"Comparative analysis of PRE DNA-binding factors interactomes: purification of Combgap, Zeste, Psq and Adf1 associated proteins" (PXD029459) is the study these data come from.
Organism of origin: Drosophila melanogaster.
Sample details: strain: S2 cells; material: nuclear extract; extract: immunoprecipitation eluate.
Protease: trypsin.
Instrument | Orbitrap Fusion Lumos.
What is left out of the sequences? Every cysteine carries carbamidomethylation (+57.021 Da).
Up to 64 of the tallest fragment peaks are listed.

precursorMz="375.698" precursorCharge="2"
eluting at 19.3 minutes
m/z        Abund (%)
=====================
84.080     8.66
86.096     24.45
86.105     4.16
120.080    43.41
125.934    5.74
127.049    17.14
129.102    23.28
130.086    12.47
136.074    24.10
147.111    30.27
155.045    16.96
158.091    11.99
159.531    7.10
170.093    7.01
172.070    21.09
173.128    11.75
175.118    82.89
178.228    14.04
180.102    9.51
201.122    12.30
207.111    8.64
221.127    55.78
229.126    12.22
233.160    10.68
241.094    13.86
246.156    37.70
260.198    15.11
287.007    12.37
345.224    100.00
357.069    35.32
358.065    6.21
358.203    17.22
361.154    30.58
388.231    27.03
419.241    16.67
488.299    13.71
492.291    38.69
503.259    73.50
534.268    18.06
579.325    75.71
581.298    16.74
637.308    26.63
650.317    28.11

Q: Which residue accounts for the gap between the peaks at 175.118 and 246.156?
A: It works out to 71.038, which fits alanine (A) (residue mass 71.037).

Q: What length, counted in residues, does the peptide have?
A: 7 residues.

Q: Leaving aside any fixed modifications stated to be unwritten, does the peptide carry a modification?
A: Modifications to report: none.

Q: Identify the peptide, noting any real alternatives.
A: GNSFVAR (near certain)

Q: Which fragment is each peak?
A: immonium F (120.080), b2-NH3 (155.045), y1-NH3 (158.091), b2 (172.070), y1 (175.118), y2-NH3 (229.126), b3-H2O (241.094), y2 (246.156), y3 (345.224), y4 (492.291), y5 (579.325)

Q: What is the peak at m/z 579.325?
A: You are looking at y5 at m/z 579.325, which corresponds to the last 5 residues (SFVAR), charge 1+.

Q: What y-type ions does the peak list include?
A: y1, y2, y3, y4 and y5.

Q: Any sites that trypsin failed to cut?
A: Missed cleavages: none.